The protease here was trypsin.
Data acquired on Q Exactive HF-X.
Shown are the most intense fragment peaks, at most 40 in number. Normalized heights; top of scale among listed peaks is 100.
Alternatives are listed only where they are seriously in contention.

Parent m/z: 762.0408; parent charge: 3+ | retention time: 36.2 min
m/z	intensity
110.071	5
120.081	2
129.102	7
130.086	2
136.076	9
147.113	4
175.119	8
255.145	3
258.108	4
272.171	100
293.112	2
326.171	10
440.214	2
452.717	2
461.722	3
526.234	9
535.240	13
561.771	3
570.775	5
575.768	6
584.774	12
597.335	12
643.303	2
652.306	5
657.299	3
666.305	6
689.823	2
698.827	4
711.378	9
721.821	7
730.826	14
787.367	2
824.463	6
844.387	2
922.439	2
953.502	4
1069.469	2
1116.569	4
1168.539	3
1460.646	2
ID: EGALHREEM[Oxidation]VYELNPLDPR (confidence 99%)
Modifications: oxidation on M9
Mass error: +2.3 ppm
Matched intensity: 88%
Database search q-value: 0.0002
Neutral mass: 2283.101 Da
Fragment annotation:
| m/z | ion |
|---|---|
| 272.171 | y2 |
| 730.826 | b12++ |
| 535.240 | b9++ |
| 584.774 | b10++ |
| 597.335 | y5 |
| 326.171 | internal-PLD |
| 526.234 | b9-H2O++ |
| 711.378 | y6 |
| 136.076 | Y immonium |
| 175.119 | y1 |
| 721.821 | b12-H2O++ |
| 666.305 | b11++ |
| 575.768 | b10-H2O++ |
| 824.463 | y7 |
| 110.071 | H immonium |
| 953.502 | y8 |
| 258.108 | b3 |
| 1116.569 | y9 |
| 1168.539 | b10 |
| 255.145 | y2-NH3 |
| 657.299 | b11-H2O++ |
| 461.722 | b8++ |
| 293.112 | internal-YE |
| 452.717 | b8-H2O++ |
| 1069.469 | b9 |
| 844.387 | b14++ |
| 1460.646 | b12 |
| 922.439 | b8 |
| 787.367 | b13++ |
| 440.214 | internal-NPLD |